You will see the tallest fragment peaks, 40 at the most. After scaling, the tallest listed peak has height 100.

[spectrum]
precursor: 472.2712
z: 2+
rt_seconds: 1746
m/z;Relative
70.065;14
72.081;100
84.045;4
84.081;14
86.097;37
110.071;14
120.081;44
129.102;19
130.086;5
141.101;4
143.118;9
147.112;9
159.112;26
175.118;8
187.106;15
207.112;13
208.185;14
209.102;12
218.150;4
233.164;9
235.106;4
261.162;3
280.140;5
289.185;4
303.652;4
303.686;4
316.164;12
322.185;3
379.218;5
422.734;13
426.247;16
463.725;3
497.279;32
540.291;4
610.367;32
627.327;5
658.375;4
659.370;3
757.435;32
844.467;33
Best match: VSFLAHAAK
Confidence: high
Modified residues: none; Elemental formula: C44H70N12O11; Calculated monoisotopic mass: 942.5287 Da; Precursor error: -0.9 ppm; Bond coverage: 8 of 8; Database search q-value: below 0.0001
Fragment matches: y(1) (147.112) | y(2) (218.150) | y(3) (289.185) | y(4) (426.247) | y(5) (497.279) | y(6) (610.367) | y(7) (757.435) | y(7)++ (379.218) | y(8) (844.467) | y(8)++ (422.734) | b(2) (187.106) | y(1)-H2O (129.102) | y(1)-NH3 (130.086) | b(3)-H2O (316.164) | a(2) (159.112) | internal SF-CO (207.112) | internal AH (209.102) | internal SF (235.106) | internal AHA (280.140) | internal LAH (322.185) | imm V (72.081) | imm K-NH3 (84.081) | imm L/I (86.097) | imm H (110.071) | imm F (120.081)

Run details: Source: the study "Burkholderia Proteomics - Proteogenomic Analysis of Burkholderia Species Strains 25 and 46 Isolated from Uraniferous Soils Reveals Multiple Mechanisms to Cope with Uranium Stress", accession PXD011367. The sample originates from Burkholderia sp. H5.7(2011). Two Burkholderia strains isolated from uranium-contaminated soil were grown in microcosms with or without uranyl nitrate to study how they cope with uranium stress. Cell proteomes from treated and untreated cultures at day 1, the time of maximum uranium depletion, were compared by label-free shotgun proteomics alongside genome sequencing. Experimental condition: strain: SRS-46; genome: SAMN08567954; material: cells; treatment: uranyl nitrate; dose: 1000 µM uranium; time: 1 day; medium: 4 M medium with 0.04% yeast extract. Protease used: trypsin. The measurements were made on Q Exactive.